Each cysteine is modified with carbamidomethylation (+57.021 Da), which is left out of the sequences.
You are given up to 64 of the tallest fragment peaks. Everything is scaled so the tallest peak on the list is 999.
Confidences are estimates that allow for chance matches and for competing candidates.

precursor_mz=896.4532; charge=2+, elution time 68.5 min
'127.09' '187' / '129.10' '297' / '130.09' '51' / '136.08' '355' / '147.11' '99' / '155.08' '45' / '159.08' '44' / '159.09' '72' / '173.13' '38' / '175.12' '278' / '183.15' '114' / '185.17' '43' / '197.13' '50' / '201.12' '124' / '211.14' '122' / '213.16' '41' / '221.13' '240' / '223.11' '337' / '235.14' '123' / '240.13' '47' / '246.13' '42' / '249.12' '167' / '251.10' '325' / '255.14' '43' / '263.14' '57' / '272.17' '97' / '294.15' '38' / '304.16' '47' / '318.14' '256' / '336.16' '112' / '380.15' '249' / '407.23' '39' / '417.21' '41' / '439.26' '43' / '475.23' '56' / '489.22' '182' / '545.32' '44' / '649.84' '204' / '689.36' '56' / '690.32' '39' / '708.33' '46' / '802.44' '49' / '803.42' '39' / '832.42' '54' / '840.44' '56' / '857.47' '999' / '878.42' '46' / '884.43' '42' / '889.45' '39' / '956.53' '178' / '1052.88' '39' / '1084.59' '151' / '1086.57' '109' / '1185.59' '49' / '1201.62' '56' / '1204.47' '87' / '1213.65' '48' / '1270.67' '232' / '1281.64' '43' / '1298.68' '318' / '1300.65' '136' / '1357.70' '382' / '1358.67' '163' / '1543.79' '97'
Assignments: 857.47: y7+; 1357.70: y12+; 175.12: y1+; 318.14: b3-H2O+; 221.13: a2+; 1270.67: y11+; 956.53: y8+; 249.12: b2+; 1084.59: y9+; 211.14: int. PL; 183.15: int. PL-CO; 336.16: b3+; 1543.79: y14+; 840.44: y7-NH3+; 197.13: int. VP; 1213.65: y10+; 708.33: b7+; 417.21: b4-H2O+; 690.32: b7-H2O+
Likeliest peptide: TFSVSGEQVPLQCLAR, firm, 99%
Modifications: only the fixed ones
Chemical formula: C77H126N22O25S
Intensity explained: 43%
Backbone bonds with an ion: 9 of 15
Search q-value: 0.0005
Source protein: Nucleoporin Nup43 (DPMN_180980, A0A9D4DCZ1)
Order not shown by the fragments: T1-F2, P10-A15

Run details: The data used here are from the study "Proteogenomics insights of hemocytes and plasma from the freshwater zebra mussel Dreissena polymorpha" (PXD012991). This sample is of Dreissena polymorpha origin. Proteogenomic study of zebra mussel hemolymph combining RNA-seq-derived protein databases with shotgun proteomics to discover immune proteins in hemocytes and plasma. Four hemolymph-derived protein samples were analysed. Enzyme: trypsin. Recorded on Q Exactive.